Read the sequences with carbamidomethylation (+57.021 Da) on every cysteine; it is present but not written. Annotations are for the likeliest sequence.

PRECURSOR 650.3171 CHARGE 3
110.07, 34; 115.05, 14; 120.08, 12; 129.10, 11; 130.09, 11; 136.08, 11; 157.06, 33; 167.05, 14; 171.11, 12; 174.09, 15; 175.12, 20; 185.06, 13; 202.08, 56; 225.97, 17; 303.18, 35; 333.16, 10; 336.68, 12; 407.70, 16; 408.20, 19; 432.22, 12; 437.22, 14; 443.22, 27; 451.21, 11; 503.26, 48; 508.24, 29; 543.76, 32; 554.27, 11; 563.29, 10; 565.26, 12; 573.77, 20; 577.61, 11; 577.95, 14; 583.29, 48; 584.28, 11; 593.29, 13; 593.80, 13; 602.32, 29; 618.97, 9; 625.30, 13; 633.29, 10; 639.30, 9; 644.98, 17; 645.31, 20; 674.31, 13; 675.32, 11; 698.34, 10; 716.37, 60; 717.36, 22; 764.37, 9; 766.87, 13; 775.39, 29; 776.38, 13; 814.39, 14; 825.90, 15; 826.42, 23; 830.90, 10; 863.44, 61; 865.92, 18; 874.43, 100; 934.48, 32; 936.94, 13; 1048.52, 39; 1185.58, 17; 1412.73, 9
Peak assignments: 175.12 = y1 +R; 303.18 = y2 +Q; 432.22 = y3 +E; 503.26 = y4 +A; 602.32 = y5 +V; 716.37 = y6 +N; 863.44 = y7 +F; 934.48 = y8 +A; 1048.52 = y9 +N; 1185.58 = y10 +H; 593.29 = y10 2+; 775.39 = y13 2+ +HNL; 825.90 = y14 2+ +T; 874.43 = y15 2+ +P; 583.29 = y15 3+; 202.08 = b2 +SN; 764.37 = b7; 451.21 = b8 2+ +H; 508.24 = b9 2+ +N; 543.76 = b10 2+ +A; 674.31 = b12 2+ +FN; 584.28 = y10-H2O 2+; 698.34 = y12-NH3 2+; 766.87 = y13-NH3 2+; 865.92 = y15-NH3 2+; 185.06 = b2-NH3; 633.29 = b6-H2O; 174.09 = a2; 171.11 = int(VA); 333.16 = int(NAF); 563.29 = int(PTHNL); 110.07 = imm(H); 120.08 = imm(F); 593.80 = y10 2+ isotope
Call: SNPTHNLHNAFNVAEQR
Conf.: secure, 99%
Lower-ranked matches: none
Monoisotopic mass: 1947.9300 Da | Intensity explained: 66%

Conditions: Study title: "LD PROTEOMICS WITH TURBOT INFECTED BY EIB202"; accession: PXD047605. Taxonomy: Scophthalmus maximus. Sample conditions: material: liver lipid droplets; time: 48 hours post-injection; treatment: PBS injection (control). Enzyme: trypsin. Spectra were recorded on Q Exactive HF using HCD fragmentation.